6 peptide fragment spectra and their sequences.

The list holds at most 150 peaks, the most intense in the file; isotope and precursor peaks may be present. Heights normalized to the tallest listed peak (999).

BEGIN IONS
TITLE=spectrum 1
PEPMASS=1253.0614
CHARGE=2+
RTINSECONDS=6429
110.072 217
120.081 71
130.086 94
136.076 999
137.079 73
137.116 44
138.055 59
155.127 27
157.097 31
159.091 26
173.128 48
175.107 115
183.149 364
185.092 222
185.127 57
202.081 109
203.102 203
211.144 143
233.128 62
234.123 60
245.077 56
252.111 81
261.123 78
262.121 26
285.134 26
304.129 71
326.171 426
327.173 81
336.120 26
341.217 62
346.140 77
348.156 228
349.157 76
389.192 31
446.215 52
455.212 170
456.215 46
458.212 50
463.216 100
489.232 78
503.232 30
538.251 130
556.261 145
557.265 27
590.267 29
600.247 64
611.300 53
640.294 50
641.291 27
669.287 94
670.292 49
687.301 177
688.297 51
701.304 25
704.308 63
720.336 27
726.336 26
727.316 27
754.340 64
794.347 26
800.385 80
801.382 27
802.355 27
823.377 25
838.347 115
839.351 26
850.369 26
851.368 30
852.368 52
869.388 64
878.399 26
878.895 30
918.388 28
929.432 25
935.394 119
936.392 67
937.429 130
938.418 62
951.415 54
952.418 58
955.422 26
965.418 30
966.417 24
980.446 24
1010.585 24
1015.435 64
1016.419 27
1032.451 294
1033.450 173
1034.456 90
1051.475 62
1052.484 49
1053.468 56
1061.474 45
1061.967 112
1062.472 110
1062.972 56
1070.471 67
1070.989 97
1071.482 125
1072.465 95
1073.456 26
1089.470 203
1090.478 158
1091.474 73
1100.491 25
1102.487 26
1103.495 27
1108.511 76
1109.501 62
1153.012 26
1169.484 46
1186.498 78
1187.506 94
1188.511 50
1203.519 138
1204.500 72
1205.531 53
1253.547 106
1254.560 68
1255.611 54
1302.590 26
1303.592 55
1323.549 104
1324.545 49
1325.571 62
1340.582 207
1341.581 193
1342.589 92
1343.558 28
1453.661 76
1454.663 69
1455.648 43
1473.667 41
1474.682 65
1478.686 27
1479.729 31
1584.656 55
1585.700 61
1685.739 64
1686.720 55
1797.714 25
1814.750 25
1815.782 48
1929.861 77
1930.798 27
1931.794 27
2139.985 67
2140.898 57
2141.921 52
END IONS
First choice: TTYPIDETMIHNGPPHNSNFGY (very strong)
Chemical formula: C111H157N29O36S | Source protein: GDP-L-fucose synthase (GFUS, Q13630) | Position in protein: 122-143
Interpreted peaks:
  838.347 y7
  935.394 y8
  1032.451 y9
  1089.470 y10
  1203.519 y11
  1340.582 y12
  1453.661 y13
  1685.739 y15
  965.418 y17++
  2139.985 y19
  1070.471 y19++
  203.102 b2
  463.216 b4
  1302.590 b11
  1473.667 b13
  918.388 y8-NH3
  1015.435 y9-NH3
  1072.465 y10-NH3
  1186.498 y11-NH3
  1323.549 y12-NH3
  1061.474 y19-H2O++
  1061.967 y19-NH3++
  185.092 b2-H2O
  348.156 b3-H2O
  802.355 b7-H2O
  1455.648 b13-H2O
  951.415 b17-NH3++
  1051.475 b19-H2O++
  175.107 a2
  183.149 int(PI-CO)
  202.081 int(NS)
  211.144 int(PI)
  233.128 int(YP-CO)
  245.077 int(DE)
  252.111 int(HN)
  261.123 int(YP)
  326.171 int(PID)
  389.192 int(GPPH)
  446.215 int(PPHN)
  455.212 int(PIDE)
  489.232 int(YPID)
  556.261 int(PIDET)
  687.301 int(PIDETM)
  110.072 Imm-H
  120.081 Imm-F
  136.076 Imm-Y
  137.079 Imm-Y iso1
  327.173 int(PID) iso1
  349.157 b3-H2O iso1
  456.215 int(PIDE) iso1
  557.265 int(PIDET) iso1
  839.351 y7 iso1
  936.392 y8 iso1
  1033.450 y9 iso1
  1034.456 y9 iso2
  1062.472 y19-NH3++ iso1
  1062.972 y19-NH3++ iso2
  1090.478 y10 iso1
  1091.474 y10 iso2
  1187.506 y11-NH3 iso1
  1188.511 y11-NH3 iso2
  1324.545 y12-NH3 iso1
  1341.581 y12 iso1
  1342.589 y12 iso2
  1454.663 y13 iso1
  1474.682 b13 iso1

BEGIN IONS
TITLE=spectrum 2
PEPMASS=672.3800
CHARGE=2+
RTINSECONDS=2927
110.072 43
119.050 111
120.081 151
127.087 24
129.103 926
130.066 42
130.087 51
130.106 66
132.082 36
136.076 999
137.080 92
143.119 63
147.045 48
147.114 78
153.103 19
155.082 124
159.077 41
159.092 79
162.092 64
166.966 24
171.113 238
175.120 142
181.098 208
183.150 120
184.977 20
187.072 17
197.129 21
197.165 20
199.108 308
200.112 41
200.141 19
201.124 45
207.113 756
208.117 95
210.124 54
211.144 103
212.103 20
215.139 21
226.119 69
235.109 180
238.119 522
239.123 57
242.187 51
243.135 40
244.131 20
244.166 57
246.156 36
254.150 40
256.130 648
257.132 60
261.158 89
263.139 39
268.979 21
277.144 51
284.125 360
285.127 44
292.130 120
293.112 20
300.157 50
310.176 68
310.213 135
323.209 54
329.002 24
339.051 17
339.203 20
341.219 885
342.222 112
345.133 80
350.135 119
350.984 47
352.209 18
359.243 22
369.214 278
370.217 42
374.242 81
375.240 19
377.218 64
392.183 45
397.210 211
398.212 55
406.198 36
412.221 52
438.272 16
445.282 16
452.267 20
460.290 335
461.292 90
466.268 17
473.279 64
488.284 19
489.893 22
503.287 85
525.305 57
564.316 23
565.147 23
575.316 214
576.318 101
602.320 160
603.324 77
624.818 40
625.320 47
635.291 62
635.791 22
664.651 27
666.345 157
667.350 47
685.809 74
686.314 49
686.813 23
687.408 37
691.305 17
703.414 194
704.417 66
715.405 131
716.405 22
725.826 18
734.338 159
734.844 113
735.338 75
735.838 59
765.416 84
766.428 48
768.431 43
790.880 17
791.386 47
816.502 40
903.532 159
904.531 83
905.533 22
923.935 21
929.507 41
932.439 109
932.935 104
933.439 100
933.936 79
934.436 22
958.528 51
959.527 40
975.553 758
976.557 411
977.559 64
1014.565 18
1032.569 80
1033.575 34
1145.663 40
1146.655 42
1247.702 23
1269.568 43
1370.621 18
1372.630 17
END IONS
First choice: PTGIPIVYELNK (strong)
Chemical formula: C63H102N14O18 | Source protein: Phosphoglycerate mutase 2 (PGAM2, P15259) | Position in protein: 211-222
Interpreted peaks:
  147.114 y1
  261.158 y2
  374.242 y3
  503.287 y4
  666.345 y5
  765.416 y6
  975.553 y8
  488.284 y8++
  1145.663 y10
  199.108 b2
  256.130 b3
  369.214 b4
  466.268 b5
  129.103 y1-H2O
  130.087 y1-NH3
  244.131 y2-NH3
  958.528 y8-NH3
  181.098 b2-H2O
  238.119 b3-H2O
  171.113 a2
  341.219 a4
  438.272 a5
  310.213 int(PIV)
  392.183 int(VYE)
  406.198 int(YEL)
  473.279 int(PIVY)
  602.320 int(PIVYE)
  715.405 int(PIVYEL)
  136.076 Imm-Y
  130.106 y1-H2O iso1
  137.080 Imm-Y iso1
  200.112 b2 iso1
  239.123 b3-H2O iso1
  257.132 b3 iso1
  342.222 a4 iso1
  370.217 b4 iso1
  603.324 int(PIVYE) iso1
  667.350 y5 iso1
  716.405 int(PIVYEL) iso1
  959.527 y8-NH3 iso1
  976.557 y8 iso1
  977.559 y8 iso2

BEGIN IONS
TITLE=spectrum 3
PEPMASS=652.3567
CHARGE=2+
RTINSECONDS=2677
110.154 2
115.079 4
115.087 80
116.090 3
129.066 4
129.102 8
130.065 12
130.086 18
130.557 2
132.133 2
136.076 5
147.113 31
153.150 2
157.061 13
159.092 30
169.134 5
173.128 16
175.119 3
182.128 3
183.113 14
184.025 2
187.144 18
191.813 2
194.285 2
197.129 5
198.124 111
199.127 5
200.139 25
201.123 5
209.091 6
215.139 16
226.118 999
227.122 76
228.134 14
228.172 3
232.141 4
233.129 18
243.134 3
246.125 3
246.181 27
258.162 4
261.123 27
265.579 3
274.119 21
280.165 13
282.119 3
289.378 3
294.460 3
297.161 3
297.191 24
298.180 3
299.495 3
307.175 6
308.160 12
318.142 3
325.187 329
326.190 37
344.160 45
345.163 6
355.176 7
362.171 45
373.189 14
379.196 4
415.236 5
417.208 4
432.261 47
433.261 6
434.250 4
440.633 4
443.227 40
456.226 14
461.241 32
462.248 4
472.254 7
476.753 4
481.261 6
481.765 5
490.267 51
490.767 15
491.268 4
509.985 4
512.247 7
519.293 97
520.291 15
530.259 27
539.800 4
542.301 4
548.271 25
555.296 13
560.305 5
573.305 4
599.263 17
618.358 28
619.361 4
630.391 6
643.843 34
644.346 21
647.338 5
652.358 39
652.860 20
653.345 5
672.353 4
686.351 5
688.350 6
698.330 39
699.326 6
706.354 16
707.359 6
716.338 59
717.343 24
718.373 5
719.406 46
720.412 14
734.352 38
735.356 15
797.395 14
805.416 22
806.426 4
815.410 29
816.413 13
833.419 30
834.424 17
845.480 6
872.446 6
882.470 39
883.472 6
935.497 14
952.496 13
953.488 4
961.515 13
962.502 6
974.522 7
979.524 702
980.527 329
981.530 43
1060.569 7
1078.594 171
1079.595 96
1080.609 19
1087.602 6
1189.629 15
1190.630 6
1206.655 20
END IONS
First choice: PQVPYTVSWVK (very strong)
Chemical formula: C63H94N14O16 | Source protein: CD83 antigen (CD83, Q01151) | Position in protein: 41-51
Interpreted peaks:
  147.113 y1
  246.181 y2
  432.261 y3
  519.293 y4
  618.358 y5
  719.406 y6
  882.470 y7
  979.524 y8
  490.267 y8++
  1078.594 y9
  539.800 y9++
  1206.655 y10
  226.118 b2
  325.187 b3
  686.351 b6
  872.446 b8
  129.102 y1-H2O
  130.086 y1-NH3
  228.172 y2-H2O
  415.236 y3-NH3
  961.515 y8-H2O
  962.502 y8-NH3
  481.261 y8-H2O++
  1189.629 y10-NH3
  209.091 b2-NH3
  307.175 b3-H2O
  308.160 b3-NH3
  198.124 a2
  297.191 a3
  643.843 prec-NH3++
  652.358 prec++
  169.134 int(VP-CO)
  173.128 int(TV-CO)
  183.113 int(TV-H2O)
  197.129 int(VP)
  200.139 int(QV-CO)
  201.123 int(TV)
  228.134 int(QV)
  233.129 int(PY-CO)
  246.125 int(SW-CO)
  261.123 int(PY)
  274.119 int(SW)
  344.160 int(PYT-H2O)
  355.176 int(VSW-H2O)
  362.171 int(PYT)
  373.189 int(VSW)
  461.241 int(VPYT)
  472.254 int(VSWV)
  548.271 int(PYTVS)
  734.352 int(PYTVSW)
  136.076 Imm-Y
  159.092 Imm-W
  199.127 a2 iso1
  227.122 b2 iso1
  326.190 b3 iso1
  345.163 int(PYT-H2O) iso1
  433.261 y3 iso1
  462.248 int(VPYT) iso1
  481.765 y8-H2O++ iso1
  490.767 y8++ iso1
  491.268 y8++ iso2
  619.361 y5 iso1
  644.346 prec-NH3++ iso1
  652.860 prec++ iso1
  720.412 y6 iso1
  735.356 int(PYTVSW) iso1
  883.472 y7 iso1
  980.527 y8 iso1
  981.530 y8 iso2
  1079.595 y9 iso1
  1190.630 y10-NH3 iso1

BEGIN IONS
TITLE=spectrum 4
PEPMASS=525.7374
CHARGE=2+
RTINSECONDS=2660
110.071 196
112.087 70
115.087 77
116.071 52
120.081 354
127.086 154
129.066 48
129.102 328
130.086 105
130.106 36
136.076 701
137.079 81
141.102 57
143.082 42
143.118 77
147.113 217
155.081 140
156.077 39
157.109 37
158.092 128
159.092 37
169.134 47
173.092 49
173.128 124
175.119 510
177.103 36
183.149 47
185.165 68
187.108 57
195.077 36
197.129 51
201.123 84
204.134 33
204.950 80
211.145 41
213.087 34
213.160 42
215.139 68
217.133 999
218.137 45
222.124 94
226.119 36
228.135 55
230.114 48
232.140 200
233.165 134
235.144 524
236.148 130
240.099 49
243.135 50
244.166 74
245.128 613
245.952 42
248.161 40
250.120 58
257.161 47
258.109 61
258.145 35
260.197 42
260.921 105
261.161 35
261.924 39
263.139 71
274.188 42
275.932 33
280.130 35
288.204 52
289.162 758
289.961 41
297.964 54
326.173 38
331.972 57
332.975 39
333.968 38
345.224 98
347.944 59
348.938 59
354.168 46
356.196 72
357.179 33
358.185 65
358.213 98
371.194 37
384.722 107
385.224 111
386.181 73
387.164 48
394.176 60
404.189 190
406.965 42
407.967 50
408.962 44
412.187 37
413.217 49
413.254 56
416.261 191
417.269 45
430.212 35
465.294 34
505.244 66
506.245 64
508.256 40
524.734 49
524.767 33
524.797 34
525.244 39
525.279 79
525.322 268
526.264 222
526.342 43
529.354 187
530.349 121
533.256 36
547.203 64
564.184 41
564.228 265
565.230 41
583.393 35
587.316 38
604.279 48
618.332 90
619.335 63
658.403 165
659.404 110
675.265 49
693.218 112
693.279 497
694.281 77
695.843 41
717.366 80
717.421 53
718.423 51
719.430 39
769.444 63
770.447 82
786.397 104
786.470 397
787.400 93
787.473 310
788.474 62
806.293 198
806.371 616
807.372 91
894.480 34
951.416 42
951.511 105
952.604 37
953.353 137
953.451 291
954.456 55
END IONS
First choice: PFIEC(+57.02)N(+0.98)GGR (very strong)
Chemical formula: C44H67N13O15S | Source protein: Collagen alpha-2(IV) chain (COL4A2, P08572) | Position in protein: 1654-1662
Interpreted peaks:
  175.119 y1
  232.140 y2
  289.162 y3
  404.189 y4
  245.128 b2
  358.213 b3
  157.109 y1-H2O
  158.092 y1-NH3
  386.181 y4-H2O
  387.164 y4-NH3
  217.133 a2
  112.087 Imm-R-NH3
  120.081 Imm-F
  218.137 a2 iso1

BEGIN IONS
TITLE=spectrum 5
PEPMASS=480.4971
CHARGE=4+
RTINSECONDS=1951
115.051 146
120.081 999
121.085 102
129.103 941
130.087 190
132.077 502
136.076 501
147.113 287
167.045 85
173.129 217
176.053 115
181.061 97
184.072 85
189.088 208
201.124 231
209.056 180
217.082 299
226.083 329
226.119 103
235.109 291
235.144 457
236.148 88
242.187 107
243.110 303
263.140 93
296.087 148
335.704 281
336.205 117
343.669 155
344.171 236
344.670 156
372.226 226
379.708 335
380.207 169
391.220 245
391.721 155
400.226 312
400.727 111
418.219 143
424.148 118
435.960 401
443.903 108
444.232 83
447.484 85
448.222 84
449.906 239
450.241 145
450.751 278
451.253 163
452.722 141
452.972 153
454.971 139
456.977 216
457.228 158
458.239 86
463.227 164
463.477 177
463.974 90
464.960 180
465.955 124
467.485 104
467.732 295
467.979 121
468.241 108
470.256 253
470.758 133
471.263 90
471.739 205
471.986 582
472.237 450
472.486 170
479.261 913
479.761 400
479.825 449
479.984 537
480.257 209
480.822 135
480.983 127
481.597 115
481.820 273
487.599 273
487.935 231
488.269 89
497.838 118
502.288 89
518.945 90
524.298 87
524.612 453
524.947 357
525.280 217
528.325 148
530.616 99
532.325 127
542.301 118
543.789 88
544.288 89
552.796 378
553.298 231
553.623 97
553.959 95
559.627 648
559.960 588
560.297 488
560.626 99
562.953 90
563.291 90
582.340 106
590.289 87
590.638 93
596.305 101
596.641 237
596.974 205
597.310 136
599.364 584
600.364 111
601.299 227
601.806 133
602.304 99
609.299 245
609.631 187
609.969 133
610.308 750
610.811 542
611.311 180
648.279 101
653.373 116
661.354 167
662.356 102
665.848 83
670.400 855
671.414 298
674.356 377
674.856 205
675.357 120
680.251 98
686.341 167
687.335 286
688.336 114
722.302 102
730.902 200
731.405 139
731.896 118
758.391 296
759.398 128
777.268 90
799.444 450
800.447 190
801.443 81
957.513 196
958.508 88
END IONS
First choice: NQSELKDFGTEAARPQK (very strong)
Chemical formula: C81H131N25O29 | Source protein: Sclerostin (SOST, Q9BQB4) | Position in protein: 175-191
Interpreted peaks:
  147.113 y1
  372.226 y3
  528.325 y4
  599.364 y5
  670.400 y6
  335.704 y6++
  799.444 y7
  400.226 y7++
  450.751 y8++
  957.513 y9
  552.796 y10++
  610.308 y11++
  674.356 y12++
  449.906 y12+++
  730.902 y13++
  487.599 y13+++
  530.616 y14+++
  559.627 y15+++
  243.110 b2
  129.103 y1-H2O
  130.087 y1-NH3
  582.340 y5-NH3
  653.373 y6-NH3
  391.220 y7-H2O++
  470.256 y9-H2O++
  543.789 y10-H2O++
  601.299 y11-H2O++
  665.848 y12-NH3++
  226.083 b2-NH3
  189.088 int(SE-CO)
  217.082 int(SE)
  226.119 int(PQ)
  242.187 int(LK)
  448.222 int(KDFG)
  120.081 Imm-F
  121.085 Imm-F iso1
  336.205 y6++ iso1
  391.721 y7-H2O++ iso1
  400.727 y7++ iso1
  450.241 y12+++ iso1
  451.253 y8++ iso1
  470.758 y9-H2O++ iso1
  471.263 y9-H2O++ iso2
  487.935 y13+++ iso1
  488.269 y13+++ iso2
  544.288 y10-H2O++ iso1
  553.298 y10++ iso1
  559.960 y15+++ iso1
  560.297 y15+++ iso2
  600.364 y5 iso1
  601.806 y11-H2O++ iso1
  602.304 y11-H2O++ iso2
  610.811 y11++ iso1
  611.311 y11++ iso2
  674.856 y12++ iso1
  675.357 y12++ iso2
  731.405 y13++ iso1
  800.447 y7 iso1

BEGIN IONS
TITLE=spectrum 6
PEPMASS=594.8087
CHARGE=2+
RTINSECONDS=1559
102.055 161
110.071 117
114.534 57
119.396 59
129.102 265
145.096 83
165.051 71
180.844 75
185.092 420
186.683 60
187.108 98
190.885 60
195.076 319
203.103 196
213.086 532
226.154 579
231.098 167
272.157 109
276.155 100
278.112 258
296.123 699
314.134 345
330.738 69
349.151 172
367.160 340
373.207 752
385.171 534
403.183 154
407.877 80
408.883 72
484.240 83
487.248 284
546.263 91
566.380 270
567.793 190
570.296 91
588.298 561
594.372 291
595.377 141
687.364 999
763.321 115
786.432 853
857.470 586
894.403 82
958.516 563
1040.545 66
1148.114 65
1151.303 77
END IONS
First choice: (+42.01)-STTAVVTNPKE (very strong)
Chemical formula: C50H85N13O20 | Source protein: Transthyretin (TTR, P02766) | Position in protein: 137-147
Interpreted peaks:
  276.155 y2
  373.207 y3
  487.248 y4
  588.298 y5
  687.364 y6
  786.432 y7
  857.470 y8
  958.516 y9
  231.098 b2
  403.183 b4
  213.086 b2-H2O
  314.134 b3-H2O
  385.171 b4-H2O
  484.240 b5-H2O
  102.055 a1
  203.103 a2
  226.154 int(PK)
  272.157 int(TAV)

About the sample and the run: Organism of origin: Homo sapiens. Fragmentation by HCD.